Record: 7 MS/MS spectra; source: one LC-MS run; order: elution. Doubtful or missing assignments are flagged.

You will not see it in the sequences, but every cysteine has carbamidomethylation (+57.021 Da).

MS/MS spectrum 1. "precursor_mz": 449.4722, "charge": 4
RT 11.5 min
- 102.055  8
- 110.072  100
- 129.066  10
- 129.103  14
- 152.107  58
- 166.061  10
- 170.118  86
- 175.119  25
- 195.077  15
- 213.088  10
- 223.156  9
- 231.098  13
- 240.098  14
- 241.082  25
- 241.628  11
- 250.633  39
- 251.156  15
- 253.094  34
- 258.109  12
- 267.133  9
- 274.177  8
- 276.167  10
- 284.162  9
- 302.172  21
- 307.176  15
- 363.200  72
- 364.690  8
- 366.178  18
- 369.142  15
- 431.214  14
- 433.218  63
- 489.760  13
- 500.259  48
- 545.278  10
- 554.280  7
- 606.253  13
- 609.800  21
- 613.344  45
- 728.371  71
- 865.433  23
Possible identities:
- SK[+86.0368]EEQELHDIHSTR (90%)
PTMs: hydroxyisobutyrylation on K2
Protein match: Neuronal membrane glycoprotein M6-a (Gpm6a, P35802)
Neutral mass: 1793.860 Da
Marked peaks:
102.055	immonium E
110.072	immonium H
175.119	y1
240.098	internal-EQ-H2O
241.628	y4-H2O++
250.633	y4++
253.094	internal-HD
258.109	internal-EQ
274.177	a2
276.167	y2
284.162	b2-H2O
302.172	b2
307.176	y5++
363.200	y3
364.690	y6++
366.178	internal-LHD
431.214	b3
433.218	y7++
489.760	y8++
500.259	y4
545.278	y9-H2O++
554.280	y9++
609.800	y10-NH3++
613.344	y5
728.371	y6
865.433	y7

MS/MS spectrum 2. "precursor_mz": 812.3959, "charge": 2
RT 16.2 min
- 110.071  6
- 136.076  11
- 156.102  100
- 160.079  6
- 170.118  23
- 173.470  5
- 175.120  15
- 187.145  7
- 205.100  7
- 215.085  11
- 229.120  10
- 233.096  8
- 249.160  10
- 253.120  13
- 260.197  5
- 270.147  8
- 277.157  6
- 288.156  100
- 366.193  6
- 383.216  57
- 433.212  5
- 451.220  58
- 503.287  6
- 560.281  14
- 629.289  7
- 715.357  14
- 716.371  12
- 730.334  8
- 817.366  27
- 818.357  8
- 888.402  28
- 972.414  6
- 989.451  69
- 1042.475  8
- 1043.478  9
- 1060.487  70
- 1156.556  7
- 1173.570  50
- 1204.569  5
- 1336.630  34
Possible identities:
- SK[+72.0211]YLATASTMDHAR (90%)
PTMs: lactylation on K2
Protein match: Myelin basic protein (Mbp, P04370)
Neutral mass: 1622.777 Da
Marked peaks:
110.071	immonium H
136.076	immonium Y
175.120	y1
205.100	internal-TM-CO
215.085	internal-TM-H2O
233.096	internal-TM
249.160	internal-YL-CO
270.147	b2-H2O
277.157	internal-YL
288.156	b2
366.193	y3-NH3
383.216	y3
433.212	b3-H2O
451.220	b3
629.289	y5
730.334	y6
817.366	y7
888.402	y8
989.451	y9
1042.475	y10-H2O
1043.478	y10-H2O isotope
1060.487	y10
1156.556	y11-NH3
1173.570	y11
1336.630	y12

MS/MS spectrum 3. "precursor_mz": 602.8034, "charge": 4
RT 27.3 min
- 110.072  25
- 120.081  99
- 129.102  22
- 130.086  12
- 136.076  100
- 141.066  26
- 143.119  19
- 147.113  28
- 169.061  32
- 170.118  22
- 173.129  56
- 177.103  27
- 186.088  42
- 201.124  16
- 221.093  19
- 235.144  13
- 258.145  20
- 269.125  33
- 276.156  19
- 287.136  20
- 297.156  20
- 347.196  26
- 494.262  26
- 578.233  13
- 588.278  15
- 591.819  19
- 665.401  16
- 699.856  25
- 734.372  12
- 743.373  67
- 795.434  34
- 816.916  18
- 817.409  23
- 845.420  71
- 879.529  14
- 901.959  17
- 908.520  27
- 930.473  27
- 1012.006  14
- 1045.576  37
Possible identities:
- ANTVYGLGFSSEHHLSK[+86.0368]FAEK (90%)
PTMs: hydroxyisobutyrylation on K17
Protein match: Homer protein homolog 1 (Homer1, Q9Z2Y3)
Neutral mass: 2407.184 Da
Marked peaks:
110.072	immonium H
120.081	immonium F
129.102	y1-H2O
130.086	y1-NH3
136.076	immonium Y
147.113	y1
169.061	b2-NH3
173.129	internal-TV-CO
186.088	b2
201.124	internal-TV
221.093	internal-YG
258.145	y2-H2O
269.125	b3-H2O
276.156	y2
287.136	b3
347.196	y3
494.262	y4
588.278	b6-H2O
591.819	y9++
699.856	y11++
734.372	y12-H2O++
743.373	y12++
795.434	y6
816.916	y13++
845.420	y14++
901.959	y15++
908.520	y7
930.473	y16++
1012.006	y17++
1045.576	y8

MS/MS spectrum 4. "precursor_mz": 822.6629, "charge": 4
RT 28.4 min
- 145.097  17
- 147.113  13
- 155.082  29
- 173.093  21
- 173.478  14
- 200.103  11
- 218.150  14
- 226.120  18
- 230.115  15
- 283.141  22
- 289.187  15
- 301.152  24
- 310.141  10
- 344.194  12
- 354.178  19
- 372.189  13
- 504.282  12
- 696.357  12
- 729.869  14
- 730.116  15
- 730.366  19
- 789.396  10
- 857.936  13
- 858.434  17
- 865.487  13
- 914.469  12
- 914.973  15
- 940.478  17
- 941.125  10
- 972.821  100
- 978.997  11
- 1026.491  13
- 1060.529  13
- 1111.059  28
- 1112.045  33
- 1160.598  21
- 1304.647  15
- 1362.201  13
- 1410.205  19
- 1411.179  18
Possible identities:
- ATAGAPPDSSLVTYELHSRPEQDK[+86.0368]FSQAAK (85%)
PTMs: hydroxyisobutyrylation on K24
Protein match: Dynactin subunit 2 (Dctn2, Q99KJ8)
Neutral mass: 3286.622 Da
Marked peaks:
145.097	y3++
147.113	y1
155.082	b2-H2O
173.093	b2
200.103	internal-QA
218.150	y2
226.120	b3-H2O
230.115	internal-TAG
283.141	b4-H2O
289.187	y3
301.152	b4
310.141	internal-PPD
344.194	a5
354.178	b5-H2O
372.189	b5
504.282	y5
789.396	y13++
857.936	y14++
858.434	y14++ isotope
865.487	y7
914.469	y15++
914.973	y15++ isotope
940.478	y24+++
972.821	y25+++
978.997	y16++
1060.529	y17++
1111.059	y18++
1160.598	y19++
1410.205	y24++

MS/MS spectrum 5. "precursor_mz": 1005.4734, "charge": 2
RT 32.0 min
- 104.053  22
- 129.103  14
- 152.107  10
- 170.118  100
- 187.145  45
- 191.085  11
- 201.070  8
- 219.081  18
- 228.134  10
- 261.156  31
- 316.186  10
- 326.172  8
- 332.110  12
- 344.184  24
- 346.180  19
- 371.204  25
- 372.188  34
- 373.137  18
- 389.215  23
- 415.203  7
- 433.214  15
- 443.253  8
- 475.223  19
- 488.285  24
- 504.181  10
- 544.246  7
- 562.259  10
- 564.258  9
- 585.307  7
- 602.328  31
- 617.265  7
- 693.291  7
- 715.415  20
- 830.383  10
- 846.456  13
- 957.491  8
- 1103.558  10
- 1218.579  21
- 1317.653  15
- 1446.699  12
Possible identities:
- MSMK[+86.0368]EVDEQMLNVQNK (90%)
PTMs: hydroxyisobutyrylation on K4
Neutral mass: 2008.932 Da
Marked peaks:
104.053	immonium M
129.103	y1-H2O
191.085	a2
201.070	b2-H2O
219.081	b2
228.134	internal-LN
261.156	y2
316.186	internal-K[+86.0368]E-CO
326.172	internal-K[+86.0368]E-H2O
332.110	b3-H2O
344.184	internal-K[+86.0368]E
346.180	internal-MK[+86.0368]
371.204	y3-H2O
372.188	y3-NH3
373.137	internal-DEQ
389.215	y3
415.203	internal-SMK[+86.0368]-H2O
433.214	internal-SMK[+86.0368]
443.253	internal-K[+86.0368]EV
475.223	internal-MK[+86.0368]E
488.285	y4
504.181	internal-DEQM
562.259	internal-SMK[+86.0368]E
564.258	b4
585.307	y5-NH3
602.328	y5
693.291	b5
715.415	y6
846.456	y7
957.491	y8-NH3
1103.558	y9
1218.579	y10
1317.653	y11
1446.699	y12

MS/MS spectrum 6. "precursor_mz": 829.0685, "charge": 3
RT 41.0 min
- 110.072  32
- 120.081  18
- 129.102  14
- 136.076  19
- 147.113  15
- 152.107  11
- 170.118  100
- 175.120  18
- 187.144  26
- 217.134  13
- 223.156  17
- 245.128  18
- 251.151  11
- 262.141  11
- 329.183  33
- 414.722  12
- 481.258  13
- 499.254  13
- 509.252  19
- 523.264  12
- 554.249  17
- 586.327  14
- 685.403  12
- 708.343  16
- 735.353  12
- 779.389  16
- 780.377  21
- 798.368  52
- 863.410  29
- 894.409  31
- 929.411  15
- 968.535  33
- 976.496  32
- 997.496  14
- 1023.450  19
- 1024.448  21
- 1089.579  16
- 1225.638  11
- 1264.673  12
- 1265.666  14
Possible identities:
- NK[+86.0368]LEGAGSATIAEVEMPFYEDK (40%)
Neutral mass: 2484.184 Da
Marked peaks:
120.081	immonium F
129.102	y1-H2O
136.076	immonium Y
147.113	y1
262.141	y2
329.183	b2
499.254	b10-H2O++
554.249	y4
798.368	y6
929.411	y7
997.496	b10-H2O

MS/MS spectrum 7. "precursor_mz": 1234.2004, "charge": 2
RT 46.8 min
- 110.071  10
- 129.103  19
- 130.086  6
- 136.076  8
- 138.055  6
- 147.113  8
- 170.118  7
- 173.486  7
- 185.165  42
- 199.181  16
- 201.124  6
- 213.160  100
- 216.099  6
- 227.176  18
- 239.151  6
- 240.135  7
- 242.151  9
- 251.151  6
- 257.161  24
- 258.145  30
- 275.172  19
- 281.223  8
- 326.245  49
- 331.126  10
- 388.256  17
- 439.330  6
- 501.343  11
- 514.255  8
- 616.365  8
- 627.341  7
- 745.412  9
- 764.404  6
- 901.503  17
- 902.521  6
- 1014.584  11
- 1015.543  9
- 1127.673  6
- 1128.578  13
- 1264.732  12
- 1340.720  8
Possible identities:
- VLLLSQDYGK[+86.0368]HLLGVEDLLQK (85%)
PTMs: hydroxyisobutyrylation on K10
Protein match: Spectrin beta chain, non-erythrocytic 1 (Sptbn1, Q62261)
Neutral mass: 2466.386 Da
Marked peaks:
110.071	immonium H
129.103	y1-H2O
130.086	y1-NH3
136.076	immonium Y
147.113	y1
185.165	a2
199.181	internal-LL-CO
201.124	internal-LS
213.160	b2
216.099	internal-SQ
227.176	internal-LL
242.151	internal-LQ
251.151	internal-HL
257.161	y2-H2O
258.145	y2-NH3
275.172	y2
326.245	b3
331.126	internal-SQD
388.256	y3
439.330	b4
501.343	y4
616.365	y5
745.412	y6
901.503	y8
1014.584	y9
1127.673	y10
1264.732	y11
1340.720	b11

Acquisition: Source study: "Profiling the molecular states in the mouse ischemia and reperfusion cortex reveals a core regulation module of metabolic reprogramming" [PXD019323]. The sample originates from Mus musculus. Brain tissue lysed in 8 M urea, reduced, alkylated, trypsin digested; lactylpeptides enriched with pan anti-lactyllysine antibody beads; nanoLC (EASY-nLC 1000, 15 cm C18) on Q Exactive Plus, DDA top 12. Protease for the digest: trypsin. How were the spectra acquired? On Q Exactive Plus, using HCD.